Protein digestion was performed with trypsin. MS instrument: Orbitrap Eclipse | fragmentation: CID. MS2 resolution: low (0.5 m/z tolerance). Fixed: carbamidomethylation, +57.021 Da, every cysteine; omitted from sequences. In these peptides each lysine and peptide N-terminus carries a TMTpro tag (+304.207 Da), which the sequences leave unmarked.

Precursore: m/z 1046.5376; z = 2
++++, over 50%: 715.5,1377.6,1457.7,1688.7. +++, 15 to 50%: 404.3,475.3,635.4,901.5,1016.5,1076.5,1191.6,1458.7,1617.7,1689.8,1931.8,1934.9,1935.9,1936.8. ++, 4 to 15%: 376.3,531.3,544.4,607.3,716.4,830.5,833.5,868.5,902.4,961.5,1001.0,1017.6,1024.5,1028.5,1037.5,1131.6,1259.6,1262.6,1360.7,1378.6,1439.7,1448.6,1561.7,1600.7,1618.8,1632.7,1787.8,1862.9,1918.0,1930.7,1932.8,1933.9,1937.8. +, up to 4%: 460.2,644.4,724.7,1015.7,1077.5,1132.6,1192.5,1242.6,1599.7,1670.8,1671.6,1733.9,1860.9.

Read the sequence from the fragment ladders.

The precursor ion (m/z 1046.5376, charge 2+) has a neutral mass of 2091.061 Da.

y ions read from the C-terminal end; the starting point is water plus a proton (19.018):
y? 460.2: +441.2 = a gap of unknown composition
y? 531.3: +71.1 = A
y? 644.4: +113.1 = L/I
y? 715.5: +71.1 = A
y? 830.5: +115.0 = D
y? 901.5: +71.0 = A
y? 1016.5: +115.0 = D
y? 1131.6: +115.1 = D
y? 1259.6: +128.0 = Q
y? 1457.7: +198.1 = tentatively P + T, or V + V, order unknown
y? 1617.7: +160.0 = C(+57.02)
y? 1688.7: +71.0 = A
What remains between the final y ion and the whole peptide (MH+)? 403.4 = V with the terminal +304.21

Stepping through the b ions from the N-terminus, beginning from a proton (1.007):
b1 404.3: +403.3 = V with the terminal +304.21
b2 475.3: +71.0 = A
b3 635.4: +160.1 = C(+57.02)
b5 833.5: +198.1 = tentatively P + T, or V + V, order unknown
b6 961.5: +128.0 = Q
b7 1076.5: +115.0 = D
b8 1191.6: +115.1 = D
b9 1262.6: +71.0 = A
b10 1377.6: +115.0 = D
b11 1448.6: +71.0 = A
b12 1561.7: +113.1 = L/I
b13 1632.7: +71.0 = A
b14 1733.9: +101.2 = T
b16 1918.0: +184.1 = tentatively A + L/I, or P + S, order unknown
Last b ion to whole peptide (MH+, less water): 156.1 = R

The steps fix VAC<gap 198.1>QDDADALAT<gap 184.1>R, where a mass stands for residues that they leave open. Leu and Ile weigh the same, so both are written L.

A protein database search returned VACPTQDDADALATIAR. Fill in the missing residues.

PT accounts for the 198.1 gap (calc. 198.100).
IA accounts for the 184.1 gap (calc. 184.121).
Its calculated mass is 2091.059 Da, and the precursor gives 2091.061.

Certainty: very high, 99%
Fragment ions: 376.3 [a1], 404.3 [b1], 460.2 [y4], 475.3 [b2], 531.3 [y5], 607.3 [a3], 635.4 [b3], 644.4 [y6], 715.5 [y7], 716.4 [y7 isotope], 830.5 [y8], 833.5 [b5], 901.5 [y9], 902.4 [y9 isotope], 961.5 [b6], 1016.5 [y10], 1017.6 [y10 isotope], 1037.5 [parent-H2O 2+], 1076.5 [b7], 1077.5 [b7 isotope], 1131.6 [y11], 1132.6 [y11 isotope], 1191.6 [b8], 1192.5 [b8 isotope], 1242.6 [y12-NH3], 1259.6 [y12], 1262.6 [b9], 1377.6 [b10], 1378.6 [b10 isotope], 1439.7 [y14-H2O], 1448.6 [b11], 1457.7 [y14], 1458.7 [y14 isotope], 1561.7 [b12], 1599.7 [y15-H2O], 1600.7 [y15-NH3], 1617.7 [y15], 1618.8 [y15 isotope], 1632.7 [b13], 1670.8 [y16-H2O], 1671.6 [y16-H2O isotope], 1688.7 [y16], 1689.8 [y16 isotope], 1733.9 [b14], 1918.0 [b16]